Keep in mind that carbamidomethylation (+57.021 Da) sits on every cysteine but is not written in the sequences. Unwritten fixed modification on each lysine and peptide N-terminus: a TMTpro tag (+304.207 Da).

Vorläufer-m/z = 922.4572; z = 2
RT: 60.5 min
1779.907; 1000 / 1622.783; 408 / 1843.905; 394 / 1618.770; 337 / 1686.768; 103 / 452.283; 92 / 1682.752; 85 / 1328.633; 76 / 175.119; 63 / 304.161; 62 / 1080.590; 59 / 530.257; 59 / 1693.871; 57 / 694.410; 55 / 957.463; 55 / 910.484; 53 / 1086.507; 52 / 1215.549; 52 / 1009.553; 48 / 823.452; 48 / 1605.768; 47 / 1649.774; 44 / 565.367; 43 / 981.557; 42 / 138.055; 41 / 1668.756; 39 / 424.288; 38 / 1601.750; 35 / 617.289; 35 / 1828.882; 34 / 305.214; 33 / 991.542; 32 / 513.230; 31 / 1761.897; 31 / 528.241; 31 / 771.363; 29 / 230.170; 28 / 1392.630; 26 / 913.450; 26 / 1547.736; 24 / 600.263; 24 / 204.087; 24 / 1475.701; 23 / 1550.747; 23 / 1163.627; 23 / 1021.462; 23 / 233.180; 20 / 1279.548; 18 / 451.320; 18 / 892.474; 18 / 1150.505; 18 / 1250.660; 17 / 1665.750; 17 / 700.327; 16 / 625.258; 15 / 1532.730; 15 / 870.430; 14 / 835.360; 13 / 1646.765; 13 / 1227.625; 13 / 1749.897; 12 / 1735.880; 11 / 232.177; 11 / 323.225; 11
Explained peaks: y1 +R 175.119, y2 +E 304.161, y4 +PE 530.257, y5 +S 617.289, y7 +AM[+15.9949] 835.360, y9 +SV 1021.462, y10 +E 1150.505, y11 +E 1279.548, y12 +L 1392.630, b1 +F 452.283, b2 +L 565.367, b3 +E 694.410, b4 +E 823.452, b5 +S 910.484, b6 +V 1009.553, b7 +A 1080.590, b8 +M[+15.9949] 1227.625, y4-NH3 513.230, y5-NH3 600.263, y6-CH4SO 700.327, y7-CH4SO 771.363, y8-CH4SO 870.430, y9-CH4SO 957.463, y10-CH4SO 1086.507, y11-CH4SO 1215.549, y12-CH4SO 1328.633, b5-H2O 892.474, b6-H2O 991.542, b8-CH4SO 1163.627, b9-CH4SO 1250.660, a1 424.288, a6 981.557, precursor-H2O++ 913.450, precursor 1843.905, tag ion 305.214
Top hit: FLEESVAM[+15.9949]SPEER
Conf.: almost certain, 99%
Molecular formula: C73[13C]7H127N17[15N]2O28S
Backbone bonds with an ion: 11 of 12
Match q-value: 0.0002
Protein match: Ubiquitin carboxyl-terminal hydrolase isozyme L3 (Uchl3, Q91Y78)
Precursor neutral mass: 1842.900 Da

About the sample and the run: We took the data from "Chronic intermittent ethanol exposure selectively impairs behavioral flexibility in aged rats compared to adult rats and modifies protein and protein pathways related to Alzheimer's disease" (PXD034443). The sample was prepared from Rattus norvegicus. The sample: material: hippocampus; time: aged (70 weeks old at start); tmt mix: ethanol gavage and water gavage rats; fraction: 16. Proteins were cut into peptides with trypsin. Source instrument: Q Exactive HF.